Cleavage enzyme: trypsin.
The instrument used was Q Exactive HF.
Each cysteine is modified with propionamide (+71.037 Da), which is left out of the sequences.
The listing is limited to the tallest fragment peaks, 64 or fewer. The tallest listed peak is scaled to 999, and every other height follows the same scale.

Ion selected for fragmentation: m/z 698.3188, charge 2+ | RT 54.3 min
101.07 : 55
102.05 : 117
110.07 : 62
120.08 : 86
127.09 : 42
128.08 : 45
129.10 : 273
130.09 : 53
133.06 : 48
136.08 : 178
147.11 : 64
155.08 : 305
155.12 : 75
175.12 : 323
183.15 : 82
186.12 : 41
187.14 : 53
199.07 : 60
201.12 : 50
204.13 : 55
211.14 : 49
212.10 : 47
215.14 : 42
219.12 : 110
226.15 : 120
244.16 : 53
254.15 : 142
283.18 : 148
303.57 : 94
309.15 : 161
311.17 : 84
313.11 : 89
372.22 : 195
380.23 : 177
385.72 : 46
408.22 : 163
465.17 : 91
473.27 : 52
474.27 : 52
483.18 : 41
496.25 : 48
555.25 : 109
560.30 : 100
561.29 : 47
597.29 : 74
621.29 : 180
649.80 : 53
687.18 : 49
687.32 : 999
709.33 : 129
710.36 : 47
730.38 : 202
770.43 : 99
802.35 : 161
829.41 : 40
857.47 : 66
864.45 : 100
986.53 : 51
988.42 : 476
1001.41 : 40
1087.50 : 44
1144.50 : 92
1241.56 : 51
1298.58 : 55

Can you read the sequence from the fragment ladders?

Neutral mass 1394.623 Da (precursor m/z 698.3188, 2+).

Start at 19.018 (water plus a proton) and follow the y series from the C-terminus:
y1 175.12: +156.10 = R
y(n) 687.32: +512.20 = an unread stretch
y(n) 802.35: +115.03 = D
y(n) 988.42: +186.07 = W
y(n) 1087.50: +99.08 = V
y(n) 1144.50: +57.00 = G
y(n) 1241.56: +97.06 = P
y(n) 1298.58: +57.02 = G
Going from the last y ion to the whole peptide (MH+): 97.05 = P

The b ions, taken from the N-terminus, build up from a proton (1.007):
b2 155.08: +154.07 = a gap that fits G + P (order open)
b4 309.15: +154.07 = a gap that fits G + P (order open)
b5 408.22: +99.07 = V
b7 709.33: +301.11 = a gap that fits D + W (order open)

Together the steps give PGPGVWD(512.20 Da)R, with each open stretch written as its mass.

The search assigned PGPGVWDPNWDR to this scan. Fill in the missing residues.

512.20 Da is PNWD, whose residues add up to 512.202.
Its calculated mass is 1394.637 Da, and the precursor gives 1394.623.

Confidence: strong
Annotated peaks:
127.09 a2
155.08 b2
175.12 y1
212.10 PN internal
254.15 PGV internal
309.15 b4
311.17 GPGV internal
380.23 a5
408.22 b5
555.25 PGVWD internal
621.29 y10^2
649.80 y11^2
687.32 y5
709.33 b7
802.35 y6
988.42 y7
1087.50 y8
1144.50 y9
1241.56 y10
1298.58 y11